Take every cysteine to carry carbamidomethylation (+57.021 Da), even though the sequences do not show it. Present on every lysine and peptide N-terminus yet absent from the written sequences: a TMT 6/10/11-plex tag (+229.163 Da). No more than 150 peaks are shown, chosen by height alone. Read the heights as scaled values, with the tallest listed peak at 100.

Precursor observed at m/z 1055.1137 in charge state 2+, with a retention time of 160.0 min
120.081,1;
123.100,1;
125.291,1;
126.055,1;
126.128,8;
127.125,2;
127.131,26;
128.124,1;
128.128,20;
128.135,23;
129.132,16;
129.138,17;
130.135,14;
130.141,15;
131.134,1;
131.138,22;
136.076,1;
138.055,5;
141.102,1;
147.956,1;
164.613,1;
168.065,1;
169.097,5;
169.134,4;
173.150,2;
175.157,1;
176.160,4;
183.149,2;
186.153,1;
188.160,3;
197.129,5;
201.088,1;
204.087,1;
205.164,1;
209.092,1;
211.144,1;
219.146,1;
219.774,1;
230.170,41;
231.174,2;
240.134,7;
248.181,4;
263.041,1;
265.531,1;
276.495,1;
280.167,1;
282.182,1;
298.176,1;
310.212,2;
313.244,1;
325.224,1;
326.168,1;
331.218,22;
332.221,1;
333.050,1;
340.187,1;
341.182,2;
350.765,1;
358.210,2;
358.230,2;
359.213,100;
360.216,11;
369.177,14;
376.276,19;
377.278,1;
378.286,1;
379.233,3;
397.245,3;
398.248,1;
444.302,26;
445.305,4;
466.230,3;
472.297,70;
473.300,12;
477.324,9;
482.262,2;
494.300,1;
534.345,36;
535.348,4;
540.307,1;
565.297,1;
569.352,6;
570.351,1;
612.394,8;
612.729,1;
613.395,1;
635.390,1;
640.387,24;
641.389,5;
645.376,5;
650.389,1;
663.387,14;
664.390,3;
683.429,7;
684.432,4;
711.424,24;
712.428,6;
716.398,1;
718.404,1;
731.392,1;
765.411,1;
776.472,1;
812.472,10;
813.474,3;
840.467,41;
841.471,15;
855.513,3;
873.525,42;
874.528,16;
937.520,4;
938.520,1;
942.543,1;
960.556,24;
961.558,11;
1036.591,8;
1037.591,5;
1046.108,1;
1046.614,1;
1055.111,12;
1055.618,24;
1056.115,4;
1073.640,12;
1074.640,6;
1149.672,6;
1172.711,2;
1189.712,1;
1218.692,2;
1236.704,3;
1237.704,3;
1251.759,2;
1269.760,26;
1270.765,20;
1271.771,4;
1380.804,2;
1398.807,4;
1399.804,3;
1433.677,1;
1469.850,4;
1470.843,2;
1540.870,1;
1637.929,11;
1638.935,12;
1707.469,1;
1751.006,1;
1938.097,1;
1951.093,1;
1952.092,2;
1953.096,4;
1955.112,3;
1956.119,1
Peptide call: ELPAAEPVLSPLEGTK, 99%
Mods: only the fixed ones
Elemental formula: C90[13C]8H163N19[15N]2O29
Calculated monoisotopic mass: 2108.2135 Da
Error: -0.3 ppm
Share of listed intensity explained: 94%
Backbone bonds with an ion: 15 of 15
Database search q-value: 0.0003
From protein: Polymerase delta-interacting protein 3 (POLDIP3, Q9BY77)
Protein positions: 266-281
Taxon: Homo sapiens
Stretches of unproven order: none
Ions assigned: 126.13 [reporter ion] | 127.13 [reporter ion] | 127.13 [reporter ion] | 128.12 [reporter ion] | 128.13 [reporter ion] | 128.14 [reporter ion] | 129.13 [reporter ion] | 129.14 [reporter ion] | 130.14 [reporter ion] | 130.14 [reporter ion] | 131.13 [reporter ion] | 131.14 [reporter ion] | 141.10 [internal PA-CO] | 169.10 [internal PA] | 169.13 [internal PV-CO] | 183.15 [internal LP-CO] | 197.13 [internal PV] | 201.09 [internal AE] | 211.14 [internal LP] | 230.17 [cleaved tag] | 231.17 [cleaved tag isotope] | 240.13 [internal PAA] | 280.17 [internal LSP-H2O] | 282.18 [internal LPA] | 298.18 [internal LSP] | 310.21 [internal PVL] | 331.22 [a1] | 332.22 [a1 isotope] | 340.19 [internal PLE] | 359.21 [b1] | 360.22 [b1 isotope] | 369.18 [internal PAAE] | 376.28 [y1] | 377.28 [y1 isotope] | 397.25 [internal PVLS] | 398.25 [internal PVLS isotope] | 444.30 [a2] | 445.31 [a2 isotope] | 466.23 [internal PAAEP] | 472.30 [b2] | 473.30 [b2 isotope] | 477.32 [y2] | 494.30 [internal PVLSP] | 534.35 [y3] | 535.35 [y3 isotope] | 565.30 [internal PAAEPV] | 569.35 [b3] | 570.35 [b3 isotope] | 612.39 [a4] | 613.40 [a4 isotope] | 635.39 [y10++] | 640.39 [b4] | 641.39 [b4 isotope] | 645.38 [y4-H2O] | 663.39 [y4] | 664.39 [y4 isotope] | 683.43 [a5] | 684.43 [a5 isotope] | 711.42 [b5] | 712.43 [b5 isotope] | 776.47 [y5] | 812.47 [a6] | 813.47 [a6 isotope] | 840.47 [b6] | 841.47 [b6 isotope] | 855.51 [y6-H2O] | 873.53 [y6] | 874.53 [y6 isotope] | 937.52 [b7] | 938.52 [b7 isotope] | 942.54 [y7-H2O] | 960.56 [y7] | 961.56 [y7 isotope] | 1036.59 [b8] | 1037.59 [b8 isotope] | 1046.11 [precursor-H2O++] | 1046.61 [precursor-H2O++ isotope] | 1055.11 [precursor++] | 1055.62 [precursor++ isotope] | 1056.12 [precursor++ 2nd isotope] | 1073.64 [y8] | 1074.64 [y8 isotope] | 1149.67 [b9] | 1172.71 [y9] | 1218.69 [b10-H2O] | 1236.70 [b10] | 1237.70 [b10 isotope] | 1251.76 [y10-H2O] | 1269.76 [y10] | 1270.77 [y10 isotope] | 1271.77 [y10 2nd isotope] | 1380.80 [y11-H2O] | 1398.81 [y11] | 1399.80 [y11 isotope] | 1469.85 [y12] | 1470.84 [y12 isotope] | 1540.87 [y13] | 1637.93 [y14] | 1638.94 [y14 isotope] | 1751.01 [y15]

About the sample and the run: Organism of origin: Homo sapiens. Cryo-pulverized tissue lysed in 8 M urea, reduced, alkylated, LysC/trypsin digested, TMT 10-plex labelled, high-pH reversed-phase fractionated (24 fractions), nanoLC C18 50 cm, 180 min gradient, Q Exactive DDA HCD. Recorded for this sample: material: lung tissue; clinical group: never-smoker lung adenocarcinoma without EGFR or ALK alteration; extract: tryptic peptides, high-pH reversed-phase fraction, global proteome; fraction: 11. Digested with trypsin. Fragmentation was carried out by HCD, with Q Exactive as the instrument.